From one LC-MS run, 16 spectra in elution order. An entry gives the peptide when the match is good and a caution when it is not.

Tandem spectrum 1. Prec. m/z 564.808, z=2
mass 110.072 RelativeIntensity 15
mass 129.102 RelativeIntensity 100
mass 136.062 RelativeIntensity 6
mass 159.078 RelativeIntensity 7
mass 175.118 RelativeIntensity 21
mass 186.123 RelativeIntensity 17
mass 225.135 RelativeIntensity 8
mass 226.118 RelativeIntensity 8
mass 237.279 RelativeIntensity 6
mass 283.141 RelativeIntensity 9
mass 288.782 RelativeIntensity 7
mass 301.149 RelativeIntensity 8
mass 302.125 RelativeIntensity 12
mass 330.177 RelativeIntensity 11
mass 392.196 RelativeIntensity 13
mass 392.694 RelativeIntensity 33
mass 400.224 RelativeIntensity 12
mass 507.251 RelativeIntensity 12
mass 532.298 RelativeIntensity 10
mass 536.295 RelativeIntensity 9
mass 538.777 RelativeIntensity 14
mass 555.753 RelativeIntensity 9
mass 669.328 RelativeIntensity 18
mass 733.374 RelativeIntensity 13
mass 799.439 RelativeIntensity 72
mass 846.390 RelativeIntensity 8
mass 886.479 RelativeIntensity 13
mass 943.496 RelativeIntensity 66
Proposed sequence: GKGSPQAQTVR
Posterior probability: 85%
Other possibilities: another sequence or form [15%]
Protein: Potassium voltage-gated channel subfamily KQT member 2 (Kcnq2, Q9Z351)
Residues whose order the peaks leave open: P5-V10
Ion assignments: 175.118 = y1+, 186.123 = b2+, 225.135 = b3-H2O+, 226.118 = b3-NH3+, 283.141 = int(AQT-H2O), 301.149 = int(AQT), 330.177 = b4+, 400.224 = y7++, 536.295 = y10++, 799.439 = y7+, 886.479 = y8+, 943.496 = y9+

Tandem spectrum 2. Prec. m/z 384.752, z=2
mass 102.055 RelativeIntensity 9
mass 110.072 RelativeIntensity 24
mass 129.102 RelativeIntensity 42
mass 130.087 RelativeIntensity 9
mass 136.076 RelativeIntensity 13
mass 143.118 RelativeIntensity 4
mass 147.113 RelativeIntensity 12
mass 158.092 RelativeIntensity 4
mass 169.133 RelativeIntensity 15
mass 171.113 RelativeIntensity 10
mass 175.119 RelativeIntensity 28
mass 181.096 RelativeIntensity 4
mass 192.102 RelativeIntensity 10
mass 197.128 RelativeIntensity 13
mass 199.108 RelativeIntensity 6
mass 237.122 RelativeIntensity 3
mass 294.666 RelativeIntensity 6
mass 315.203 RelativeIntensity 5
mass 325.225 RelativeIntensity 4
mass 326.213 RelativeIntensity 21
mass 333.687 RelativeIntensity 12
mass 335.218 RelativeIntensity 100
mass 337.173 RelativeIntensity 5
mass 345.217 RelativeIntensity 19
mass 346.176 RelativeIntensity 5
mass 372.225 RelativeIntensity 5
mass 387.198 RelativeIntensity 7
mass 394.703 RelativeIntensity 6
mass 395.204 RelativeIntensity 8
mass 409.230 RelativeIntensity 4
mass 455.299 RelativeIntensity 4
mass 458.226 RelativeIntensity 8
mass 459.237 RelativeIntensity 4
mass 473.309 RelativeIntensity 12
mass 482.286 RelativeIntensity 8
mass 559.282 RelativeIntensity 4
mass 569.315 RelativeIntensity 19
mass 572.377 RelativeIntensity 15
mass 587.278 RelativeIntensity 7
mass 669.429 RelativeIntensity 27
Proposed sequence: VPVKPTK
Posterior probability: 90%
Protein: Unconventional myosin-Va (Myo5a, Q99104)
Residues whose order the peaks leave open: P5-T6
Ion assignments: 129.102 = y1-H2O+, 130.087 = y1-NH3+, 147.113 = y1+, 169.133 = a2+, 171.113 = int(PT-CO), 181.096 = int(PT-H2O), 197.128 = b2+, 199.108 = int(PT), 325.225 = int(PVK), 326.213 = y6-H2O++, 335.218 = y6++, 345.217 = y3+, 455.299 = y4-H2O+, 473.309 = y4+, 572.377 = y5+, 669.429 = y6+

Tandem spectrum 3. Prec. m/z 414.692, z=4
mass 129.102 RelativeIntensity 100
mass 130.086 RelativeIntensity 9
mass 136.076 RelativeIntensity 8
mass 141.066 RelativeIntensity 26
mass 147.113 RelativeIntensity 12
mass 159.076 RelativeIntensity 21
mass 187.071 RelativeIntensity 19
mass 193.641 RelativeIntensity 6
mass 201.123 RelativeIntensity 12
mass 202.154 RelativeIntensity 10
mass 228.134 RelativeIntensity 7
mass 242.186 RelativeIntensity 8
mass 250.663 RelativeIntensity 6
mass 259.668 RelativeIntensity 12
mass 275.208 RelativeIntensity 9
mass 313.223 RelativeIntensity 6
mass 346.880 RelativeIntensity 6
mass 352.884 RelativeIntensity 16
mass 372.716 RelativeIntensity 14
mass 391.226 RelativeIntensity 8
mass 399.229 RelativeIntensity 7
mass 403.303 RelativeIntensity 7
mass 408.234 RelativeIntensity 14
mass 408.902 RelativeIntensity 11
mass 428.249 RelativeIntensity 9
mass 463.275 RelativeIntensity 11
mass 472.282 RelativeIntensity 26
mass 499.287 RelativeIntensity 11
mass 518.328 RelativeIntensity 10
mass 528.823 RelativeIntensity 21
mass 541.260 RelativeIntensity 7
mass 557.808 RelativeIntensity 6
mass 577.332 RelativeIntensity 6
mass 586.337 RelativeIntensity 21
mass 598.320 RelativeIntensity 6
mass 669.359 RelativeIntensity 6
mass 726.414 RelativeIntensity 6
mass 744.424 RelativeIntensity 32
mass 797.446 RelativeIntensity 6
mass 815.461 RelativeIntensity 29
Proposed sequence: no confident match

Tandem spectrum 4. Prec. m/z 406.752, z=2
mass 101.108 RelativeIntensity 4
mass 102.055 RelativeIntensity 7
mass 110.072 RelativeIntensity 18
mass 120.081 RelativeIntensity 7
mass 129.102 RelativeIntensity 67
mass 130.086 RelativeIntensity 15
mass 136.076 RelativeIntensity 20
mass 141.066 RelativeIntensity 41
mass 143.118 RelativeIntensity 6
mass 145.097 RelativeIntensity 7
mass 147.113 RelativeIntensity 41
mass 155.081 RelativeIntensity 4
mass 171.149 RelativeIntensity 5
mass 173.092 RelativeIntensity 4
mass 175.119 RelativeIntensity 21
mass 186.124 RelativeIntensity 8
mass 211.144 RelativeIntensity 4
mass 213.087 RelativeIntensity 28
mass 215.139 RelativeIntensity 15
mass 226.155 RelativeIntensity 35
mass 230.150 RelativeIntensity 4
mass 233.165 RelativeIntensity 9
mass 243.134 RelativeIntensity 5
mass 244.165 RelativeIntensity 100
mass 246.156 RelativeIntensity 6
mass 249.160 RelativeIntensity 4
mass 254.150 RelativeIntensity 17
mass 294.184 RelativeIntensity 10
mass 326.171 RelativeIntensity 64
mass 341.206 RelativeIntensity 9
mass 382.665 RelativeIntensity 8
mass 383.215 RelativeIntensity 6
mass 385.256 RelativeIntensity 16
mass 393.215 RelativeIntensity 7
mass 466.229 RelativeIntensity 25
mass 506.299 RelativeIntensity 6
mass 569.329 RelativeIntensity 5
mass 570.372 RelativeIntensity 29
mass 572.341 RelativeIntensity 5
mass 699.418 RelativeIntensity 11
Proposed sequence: LEGKPLR
Posterior probability: 60%
Other possibilities: another sequence or form [40%]
Ion assignments: 101.108 = immonium K, 102.055 = immonium E, 175.119 = y1+, 215.139 = a2+, 243.134 = b2+, 254.150 = b5-H2O++, 341.206 = y6-H2O++, 385.256 = y3+, 570.372 = y5+, 699.418 = y6+

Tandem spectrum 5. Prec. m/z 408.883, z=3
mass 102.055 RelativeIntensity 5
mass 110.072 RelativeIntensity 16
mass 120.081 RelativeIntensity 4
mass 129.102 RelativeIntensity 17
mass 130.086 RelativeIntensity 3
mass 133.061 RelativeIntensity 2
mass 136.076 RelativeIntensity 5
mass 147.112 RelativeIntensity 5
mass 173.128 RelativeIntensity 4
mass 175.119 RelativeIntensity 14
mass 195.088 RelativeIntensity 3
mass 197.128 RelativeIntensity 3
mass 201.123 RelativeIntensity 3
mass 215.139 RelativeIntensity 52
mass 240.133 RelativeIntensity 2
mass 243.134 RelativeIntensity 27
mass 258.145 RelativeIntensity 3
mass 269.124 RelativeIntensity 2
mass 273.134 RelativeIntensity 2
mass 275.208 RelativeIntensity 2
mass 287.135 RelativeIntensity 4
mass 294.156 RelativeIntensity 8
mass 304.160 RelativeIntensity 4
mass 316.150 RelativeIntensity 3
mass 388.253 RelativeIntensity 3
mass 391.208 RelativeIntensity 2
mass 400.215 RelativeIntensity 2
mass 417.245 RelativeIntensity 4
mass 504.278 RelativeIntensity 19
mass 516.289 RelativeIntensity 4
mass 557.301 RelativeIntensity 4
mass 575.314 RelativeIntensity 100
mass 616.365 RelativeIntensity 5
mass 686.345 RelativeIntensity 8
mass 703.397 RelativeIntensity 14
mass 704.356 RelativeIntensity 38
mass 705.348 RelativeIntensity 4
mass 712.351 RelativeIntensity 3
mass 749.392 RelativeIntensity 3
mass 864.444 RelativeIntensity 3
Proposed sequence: no confident match

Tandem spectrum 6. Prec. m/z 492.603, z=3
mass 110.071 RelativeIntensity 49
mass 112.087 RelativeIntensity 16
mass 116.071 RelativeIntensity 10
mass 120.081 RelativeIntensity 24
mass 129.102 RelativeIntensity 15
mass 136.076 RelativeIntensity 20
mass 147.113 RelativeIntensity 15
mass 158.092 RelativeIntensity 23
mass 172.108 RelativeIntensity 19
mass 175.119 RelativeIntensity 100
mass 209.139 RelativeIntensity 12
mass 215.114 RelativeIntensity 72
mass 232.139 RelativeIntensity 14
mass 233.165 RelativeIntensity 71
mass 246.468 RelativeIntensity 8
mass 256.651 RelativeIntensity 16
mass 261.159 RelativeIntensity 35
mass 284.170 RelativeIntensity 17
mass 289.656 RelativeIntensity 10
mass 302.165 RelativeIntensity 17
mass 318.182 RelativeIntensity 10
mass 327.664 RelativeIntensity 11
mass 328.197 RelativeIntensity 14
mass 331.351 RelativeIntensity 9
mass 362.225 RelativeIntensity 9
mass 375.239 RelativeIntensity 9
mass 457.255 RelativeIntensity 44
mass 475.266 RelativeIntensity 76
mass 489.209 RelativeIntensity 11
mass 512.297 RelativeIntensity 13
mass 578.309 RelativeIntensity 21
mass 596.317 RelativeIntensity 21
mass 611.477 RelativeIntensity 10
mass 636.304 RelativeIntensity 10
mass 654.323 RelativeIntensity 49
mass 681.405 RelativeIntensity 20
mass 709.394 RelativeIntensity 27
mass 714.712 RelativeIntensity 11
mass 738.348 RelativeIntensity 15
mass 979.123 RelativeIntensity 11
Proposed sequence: no confident match

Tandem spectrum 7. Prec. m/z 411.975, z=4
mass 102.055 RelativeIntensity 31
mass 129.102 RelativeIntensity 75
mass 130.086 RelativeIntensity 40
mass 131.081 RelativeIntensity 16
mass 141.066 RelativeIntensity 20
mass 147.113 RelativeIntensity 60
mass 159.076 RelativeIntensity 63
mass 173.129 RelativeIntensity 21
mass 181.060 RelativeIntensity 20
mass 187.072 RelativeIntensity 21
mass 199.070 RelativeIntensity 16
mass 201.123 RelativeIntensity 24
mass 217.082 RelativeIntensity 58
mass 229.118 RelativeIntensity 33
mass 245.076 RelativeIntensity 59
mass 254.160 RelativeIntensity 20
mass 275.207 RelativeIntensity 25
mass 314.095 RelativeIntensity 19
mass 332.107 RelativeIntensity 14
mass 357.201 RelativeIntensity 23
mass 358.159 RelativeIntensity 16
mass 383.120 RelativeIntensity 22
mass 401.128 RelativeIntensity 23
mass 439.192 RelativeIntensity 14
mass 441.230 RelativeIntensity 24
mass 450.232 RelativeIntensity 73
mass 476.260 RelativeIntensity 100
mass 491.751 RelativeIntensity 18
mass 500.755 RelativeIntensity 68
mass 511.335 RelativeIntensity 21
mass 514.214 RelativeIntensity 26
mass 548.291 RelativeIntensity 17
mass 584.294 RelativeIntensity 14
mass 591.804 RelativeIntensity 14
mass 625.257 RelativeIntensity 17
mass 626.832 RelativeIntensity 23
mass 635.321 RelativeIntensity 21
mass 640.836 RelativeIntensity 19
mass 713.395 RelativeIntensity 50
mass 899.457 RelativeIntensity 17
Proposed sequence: none found

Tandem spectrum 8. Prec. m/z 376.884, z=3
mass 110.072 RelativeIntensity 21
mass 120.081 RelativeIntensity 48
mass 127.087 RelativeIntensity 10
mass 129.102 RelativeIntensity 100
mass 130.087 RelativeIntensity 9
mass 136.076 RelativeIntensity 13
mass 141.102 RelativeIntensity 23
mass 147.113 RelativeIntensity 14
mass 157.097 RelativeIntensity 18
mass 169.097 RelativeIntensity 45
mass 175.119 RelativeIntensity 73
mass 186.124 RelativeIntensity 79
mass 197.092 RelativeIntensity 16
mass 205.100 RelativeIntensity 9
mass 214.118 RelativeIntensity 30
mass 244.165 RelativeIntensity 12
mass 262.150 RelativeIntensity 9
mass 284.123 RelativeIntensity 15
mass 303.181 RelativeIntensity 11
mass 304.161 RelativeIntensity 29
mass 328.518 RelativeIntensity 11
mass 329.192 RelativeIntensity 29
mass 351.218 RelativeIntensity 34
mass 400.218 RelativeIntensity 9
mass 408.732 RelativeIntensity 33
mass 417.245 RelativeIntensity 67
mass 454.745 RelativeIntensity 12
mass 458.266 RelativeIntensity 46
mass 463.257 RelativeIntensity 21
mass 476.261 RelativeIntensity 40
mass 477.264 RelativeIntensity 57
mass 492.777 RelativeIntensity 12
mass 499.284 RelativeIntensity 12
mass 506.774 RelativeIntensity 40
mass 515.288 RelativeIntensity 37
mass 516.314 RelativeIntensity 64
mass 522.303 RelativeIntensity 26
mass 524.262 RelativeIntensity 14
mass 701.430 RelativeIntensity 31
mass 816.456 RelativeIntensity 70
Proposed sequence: unassigned

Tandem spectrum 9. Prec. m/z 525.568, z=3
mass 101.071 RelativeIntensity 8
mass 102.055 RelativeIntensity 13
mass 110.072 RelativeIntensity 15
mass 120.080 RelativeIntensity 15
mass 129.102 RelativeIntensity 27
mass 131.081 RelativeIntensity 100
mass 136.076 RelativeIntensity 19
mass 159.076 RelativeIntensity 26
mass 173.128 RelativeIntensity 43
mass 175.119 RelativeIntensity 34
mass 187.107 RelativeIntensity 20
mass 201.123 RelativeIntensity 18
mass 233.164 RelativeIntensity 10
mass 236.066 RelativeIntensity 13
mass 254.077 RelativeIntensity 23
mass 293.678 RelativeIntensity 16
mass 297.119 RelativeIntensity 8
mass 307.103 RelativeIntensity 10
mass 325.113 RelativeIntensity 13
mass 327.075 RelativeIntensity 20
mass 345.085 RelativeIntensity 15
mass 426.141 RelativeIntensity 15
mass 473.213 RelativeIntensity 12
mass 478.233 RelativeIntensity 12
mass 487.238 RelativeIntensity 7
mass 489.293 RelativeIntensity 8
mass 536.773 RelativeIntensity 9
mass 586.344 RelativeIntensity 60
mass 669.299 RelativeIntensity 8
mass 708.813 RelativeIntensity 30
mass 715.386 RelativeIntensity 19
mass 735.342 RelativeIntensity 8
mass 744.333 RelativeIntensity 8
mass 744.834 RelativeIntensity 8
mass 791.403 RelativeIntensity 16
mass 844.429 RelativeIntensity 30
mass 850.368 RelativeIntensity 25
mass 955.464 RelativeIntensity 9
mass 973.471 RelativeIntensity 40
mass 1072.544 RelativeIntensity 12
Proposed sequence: no peptide assigned

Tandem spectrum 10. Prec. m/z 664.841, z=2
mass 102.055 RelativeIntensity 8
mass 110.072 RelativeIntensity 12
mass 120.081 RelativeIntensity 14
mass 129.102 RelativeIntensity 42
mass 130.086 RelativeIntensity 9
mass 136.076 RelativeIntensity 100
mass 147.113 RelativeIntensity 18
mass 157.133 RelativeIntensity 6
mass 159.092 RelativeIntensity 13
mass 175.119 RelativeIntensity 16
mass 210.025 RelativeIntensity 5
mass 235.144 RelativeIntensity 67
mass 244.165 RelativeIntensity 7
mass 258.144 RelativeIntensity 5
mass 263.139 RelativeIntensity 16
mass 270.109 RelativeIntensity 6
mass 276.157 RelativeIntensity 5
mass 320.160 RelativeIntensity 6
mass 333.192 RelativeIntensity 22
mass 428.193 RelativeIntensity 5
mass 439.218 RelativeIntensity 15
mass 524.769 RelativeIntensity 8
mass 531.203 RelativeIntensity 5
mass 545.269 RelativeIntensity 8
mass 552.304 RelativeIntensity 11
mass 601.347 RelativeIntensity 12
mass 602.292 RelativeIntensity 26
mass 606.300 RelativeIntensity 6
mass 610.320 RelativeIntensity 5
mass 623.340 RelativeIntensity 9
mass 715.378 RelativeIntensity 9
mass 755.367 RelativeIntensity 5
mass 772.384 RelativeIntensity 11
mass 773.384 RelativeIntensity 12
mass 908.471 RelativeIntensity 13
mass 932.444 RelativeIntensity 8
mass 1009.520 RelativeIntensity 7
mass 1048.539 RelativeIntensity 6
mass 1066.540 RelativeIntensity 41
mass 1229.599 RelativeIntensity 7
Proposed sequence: no peptide assigned

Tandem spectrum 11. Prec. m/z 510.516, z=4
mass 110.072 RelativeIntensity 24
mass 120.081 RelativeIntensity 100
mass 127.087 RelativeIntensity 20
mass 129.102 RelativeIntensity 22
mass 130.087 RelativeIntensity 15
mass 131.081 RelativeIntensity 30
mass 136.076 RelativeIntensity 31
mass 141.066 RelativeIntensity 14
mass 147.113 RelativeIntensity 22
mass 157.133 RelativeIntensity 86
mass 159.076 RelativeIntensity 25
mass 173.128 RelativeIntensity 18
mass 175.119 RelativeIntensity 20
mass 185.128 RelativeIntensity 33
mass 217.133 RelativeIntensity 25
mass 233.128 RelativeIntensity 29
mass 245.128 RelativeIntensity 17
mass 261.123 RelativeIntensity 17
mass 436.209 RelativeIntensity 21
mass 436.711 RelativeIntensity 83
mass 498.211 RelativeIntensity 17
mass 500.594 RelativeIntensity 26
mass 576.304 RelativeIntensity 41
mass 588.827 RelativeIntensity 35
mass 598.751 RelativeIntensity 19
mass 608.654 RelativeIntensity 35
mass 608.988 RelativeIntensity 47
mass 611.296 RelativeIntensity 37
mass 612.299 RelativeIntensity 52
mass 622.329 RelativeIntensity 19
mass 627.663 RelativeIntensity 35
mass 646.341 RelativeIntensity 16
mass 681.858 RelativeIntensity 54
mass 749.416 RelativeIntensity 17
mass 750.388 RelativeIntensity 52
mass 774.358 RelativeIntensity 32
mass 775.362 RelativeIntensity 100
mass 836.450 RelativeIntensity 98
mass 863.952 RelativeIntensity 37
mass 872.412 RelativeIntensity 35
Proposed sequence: no reliable match

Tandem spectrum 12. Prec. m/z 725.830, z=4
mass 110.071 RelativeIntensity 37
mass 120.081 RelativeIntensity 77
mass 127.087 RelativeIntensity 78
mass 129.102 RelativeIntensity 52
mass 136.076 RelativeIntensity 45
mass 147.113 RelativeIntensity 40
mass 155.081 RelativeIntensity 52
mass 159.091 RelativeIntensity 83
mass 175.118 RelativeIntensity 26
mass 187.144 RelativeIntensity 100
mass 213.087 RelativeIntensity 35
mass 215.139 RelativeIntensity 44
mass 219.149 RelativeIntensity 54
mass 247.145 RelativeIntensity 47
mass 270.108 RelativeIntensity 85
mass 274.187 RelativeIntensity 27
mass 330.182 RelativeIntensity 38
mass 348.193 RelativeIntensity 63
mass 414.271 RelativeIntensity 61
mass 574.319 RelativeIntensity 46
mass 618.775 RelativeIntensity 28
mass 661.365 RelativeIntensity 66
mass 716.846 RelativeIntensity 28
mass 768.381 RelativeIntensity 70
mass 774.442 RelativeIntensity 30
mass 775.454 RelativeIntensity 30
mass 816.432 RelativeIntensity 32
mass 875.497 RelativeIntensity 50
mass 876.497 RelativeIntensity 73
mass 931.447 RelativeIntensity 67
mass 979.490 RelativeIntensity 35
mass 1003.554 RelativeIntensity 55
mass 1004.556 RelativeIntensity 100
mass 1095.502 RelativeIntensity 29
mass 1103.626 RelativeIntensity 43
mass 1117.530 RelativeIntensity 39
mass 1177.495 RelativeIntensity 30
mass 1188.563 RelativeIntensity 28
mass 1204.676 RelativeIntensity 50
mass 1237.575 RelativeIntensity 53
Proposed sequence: not identified
Some peaks fit a peptide that may have been co-isolated: FVTVQTISGTGALR, 2+, precursor 725.41. Ions: 175.118 = y1+, 247.145 = b2+, 348.193 = b3+, 661.365 = y7+, 774.442 = y8+, 875.497 = y9+, 1003.554 = y10+

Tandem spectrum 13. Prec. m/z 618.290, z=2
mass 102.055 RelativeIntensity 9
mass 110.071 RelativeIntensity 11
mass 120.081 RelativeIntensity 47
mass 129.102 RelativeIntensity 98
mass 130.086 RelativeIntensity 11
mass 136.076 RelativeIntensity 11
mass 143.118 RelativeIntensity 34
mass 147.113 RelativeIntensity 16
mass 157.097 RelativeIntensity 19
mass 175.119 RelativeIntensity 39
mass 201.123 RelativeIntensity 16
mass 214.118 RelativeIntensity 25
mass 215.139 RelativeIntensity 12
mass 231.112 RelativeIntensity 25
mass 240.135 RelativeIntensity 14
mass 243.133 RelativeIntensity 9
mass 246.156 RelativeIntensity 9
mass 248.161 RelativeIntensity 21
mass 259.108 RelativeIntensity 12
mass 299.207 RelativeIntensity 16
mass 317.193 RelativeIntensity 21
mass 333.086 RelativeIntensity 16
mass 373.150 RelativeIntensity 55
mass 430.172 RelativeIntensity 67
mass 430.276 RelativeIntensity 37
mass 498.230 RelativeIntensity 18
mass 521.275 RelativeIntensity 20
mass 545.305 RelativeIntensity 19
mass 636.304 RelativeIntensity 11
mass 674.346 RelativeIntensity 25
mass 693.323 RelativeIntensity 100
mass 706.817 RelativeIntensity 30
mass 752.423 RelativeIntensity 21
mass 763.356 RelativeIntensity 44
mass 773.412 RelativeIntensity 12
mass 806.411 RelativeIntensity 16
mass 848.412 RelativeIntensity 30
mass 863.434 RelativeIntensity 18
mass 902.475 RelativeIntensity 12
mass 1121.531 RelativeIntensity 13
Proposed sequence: unidentified

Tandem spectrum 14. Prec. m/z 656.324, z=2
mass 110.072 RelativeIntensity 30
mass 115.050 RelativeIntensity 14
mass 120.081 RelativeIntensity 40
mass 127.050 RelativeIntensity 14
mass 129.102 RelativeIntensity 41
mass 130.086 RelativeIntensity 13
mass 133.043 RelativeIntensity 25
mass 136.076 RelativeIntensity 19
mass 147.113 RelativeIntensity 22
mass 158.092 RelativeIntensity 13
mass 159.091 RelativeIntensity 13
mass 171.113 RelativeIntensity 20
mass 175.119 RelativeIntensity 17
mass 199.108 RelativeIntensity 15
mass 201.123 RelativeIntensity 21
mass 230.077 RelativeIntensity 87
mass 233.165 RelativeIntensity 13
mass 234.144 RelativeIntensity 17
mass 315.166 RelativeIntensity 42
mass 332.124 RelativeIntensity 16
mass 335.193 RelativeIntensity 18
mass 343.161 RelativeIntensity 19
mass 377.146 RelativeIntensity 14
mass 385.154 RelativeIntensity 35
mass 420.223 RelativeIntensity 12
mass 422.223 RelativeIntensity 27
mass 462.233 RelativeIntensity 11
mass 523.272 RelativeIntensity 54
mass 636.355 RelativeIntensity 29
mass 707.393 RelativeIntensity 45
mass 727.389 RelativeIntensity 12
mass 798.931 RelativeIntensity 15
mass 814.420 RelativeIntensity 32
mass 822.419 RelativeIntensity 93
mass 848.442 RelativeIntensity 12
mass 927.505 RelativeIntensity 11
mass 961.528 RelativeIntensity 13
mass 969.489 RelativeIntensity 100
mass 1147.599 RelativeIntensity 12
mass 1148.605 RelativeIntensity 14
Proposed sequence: GGDLFDAITSTSK
Posterior probability: 98%
Protein: Serine/threonine-protein kinase DCLK1 (Dclk1, Q9JLM8)
Residues whose order the peaks leave open: none
Ion assignments: 115.050 = b2+, 120.081 = immonium F, 129.102 = y1-H2O+, 130.086 = y1-NH3+, 147.113 = y1+, 230.077 = b3+, 234.144 = y2+, 315.166 = a4+, 335.193 = y3+, 343.161 = b4+, 422.223 = y4+, 523.272 = y5+, 636.355 = y6+, 707.393 = y7+, 822.419 = y8+, 969.489 = y9+

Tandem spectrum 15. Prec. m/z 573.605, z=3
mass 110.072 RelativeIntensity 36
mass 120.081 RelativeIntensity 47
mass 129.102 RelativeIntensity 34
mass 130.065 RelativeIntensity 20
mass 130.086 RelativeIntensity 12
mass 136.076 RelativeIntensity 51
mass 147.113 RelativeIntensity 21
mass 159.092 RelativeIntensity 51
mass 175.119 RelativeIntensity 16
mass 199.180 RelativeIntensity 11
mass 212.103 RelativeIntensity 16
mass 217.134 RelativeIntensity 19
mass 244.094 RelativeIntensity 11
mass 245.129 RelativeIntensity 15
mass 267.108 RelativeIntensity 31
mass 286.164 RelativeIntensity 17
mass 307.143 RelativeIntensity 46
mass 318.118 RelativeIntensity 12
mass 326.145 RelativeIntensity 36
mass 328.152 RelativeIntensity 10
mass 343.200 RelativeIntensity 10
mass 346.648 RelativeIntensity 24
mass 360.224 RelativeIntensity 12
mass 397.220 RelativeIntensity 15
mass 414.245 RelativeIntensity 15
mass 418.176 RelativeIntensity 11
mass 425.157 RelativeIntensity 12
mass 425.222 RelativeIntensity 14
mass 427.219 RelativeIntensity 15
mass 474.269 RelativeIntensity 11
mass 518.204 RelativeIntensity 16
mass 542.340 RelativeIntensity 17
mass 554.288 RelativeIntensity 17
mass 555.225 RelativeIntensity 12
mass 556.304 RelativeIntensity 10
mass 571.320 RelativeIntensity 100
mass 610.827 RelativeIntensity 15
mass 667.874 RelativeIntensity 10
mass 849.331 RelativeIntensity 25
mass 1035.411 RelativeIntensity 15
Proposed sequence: unassigned

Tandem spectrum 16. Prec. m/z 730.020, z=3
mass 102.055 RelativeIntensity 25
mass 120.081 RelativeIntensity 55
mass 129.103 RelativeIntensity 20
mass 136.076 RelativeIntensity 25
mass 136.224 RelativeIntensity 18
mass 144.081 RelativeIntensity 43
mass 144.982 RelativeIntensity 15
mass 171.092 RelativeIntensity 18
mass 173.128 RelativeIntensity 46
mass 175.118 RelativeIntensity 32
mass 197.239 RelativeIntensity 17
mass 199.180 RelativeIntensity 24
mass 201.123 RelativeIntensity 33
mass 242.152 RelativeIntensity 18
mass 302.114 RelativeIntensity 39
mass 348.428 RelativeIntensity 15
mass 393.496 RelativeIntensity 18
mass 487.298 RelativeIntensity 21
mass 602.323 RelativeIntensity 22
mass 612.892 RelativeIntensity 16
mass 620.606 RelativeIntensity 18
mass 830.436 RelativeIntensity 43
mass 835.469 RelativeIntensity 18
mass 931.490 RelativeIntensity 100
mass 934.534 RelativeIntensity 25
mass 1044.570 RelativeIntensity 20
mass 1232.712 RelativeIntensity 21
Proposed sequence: not identified

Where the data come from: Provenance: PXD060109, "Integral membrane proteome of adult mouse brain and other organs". Derived from Mus musculus. The sample: genotype: wild type; material: forebrain; extract: integral membrane fraction (carbonate-extracted); time: adult. Protease for the digest: trypsin.